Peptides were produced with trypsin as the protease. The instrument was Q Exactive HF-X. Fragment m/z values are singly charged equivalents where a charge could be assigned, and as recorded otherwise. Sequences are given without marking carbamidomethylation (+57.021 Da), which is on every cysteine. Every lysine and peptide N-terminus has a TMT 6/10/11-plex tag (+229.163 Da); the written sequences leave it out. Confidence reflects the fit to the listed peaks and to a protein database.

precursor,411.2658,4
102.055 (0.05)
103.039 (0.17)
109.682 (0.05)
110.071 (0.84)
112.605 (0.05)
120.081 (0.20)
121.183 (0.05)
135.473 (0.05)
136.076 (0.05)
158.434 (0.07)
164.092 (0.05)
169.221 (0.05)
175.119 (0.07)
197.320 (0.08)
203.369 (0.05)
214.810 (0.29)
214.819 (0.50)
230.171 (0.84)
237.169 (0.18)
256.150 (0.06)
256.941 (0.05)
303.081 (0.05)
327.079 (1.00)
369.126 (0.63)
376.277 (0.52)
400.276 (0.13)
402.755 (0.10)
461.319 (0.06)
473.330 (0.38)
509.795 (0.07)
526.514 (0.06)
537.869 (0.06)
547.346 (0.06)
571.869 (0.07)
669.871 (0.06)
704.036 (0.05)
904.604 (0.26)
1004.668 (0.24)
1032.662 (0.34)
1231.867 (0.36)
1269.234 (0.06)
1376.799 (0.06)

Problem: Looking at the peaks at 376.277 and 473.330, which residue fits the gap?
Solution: The spacing of 97.053 matches proline (P), whose residue mass is 97.053.

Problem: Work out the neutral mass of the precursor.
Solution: 1641.034 Da, from (m/z − 1.00728) × 4.

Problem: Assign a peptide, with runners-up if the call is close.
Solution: IGFKQHPK
Confidence: 99%

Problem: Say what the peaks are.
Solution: 230.171 -> whole tag | 110.071 -> immonium H | 376.277 -> y1 | 473.330 -> y2 | 1032.662 -> b5 | 904.604 -> b4 | 1004.668 -> a5 | 120.081 -> immonium F | 237.169 -> y2^2 | 400.276 -> b2 | 547.346 -> b3

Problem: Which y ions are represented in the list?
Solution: y1 and y2.

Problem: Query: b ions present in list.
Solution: b2, b3, b4 and b5.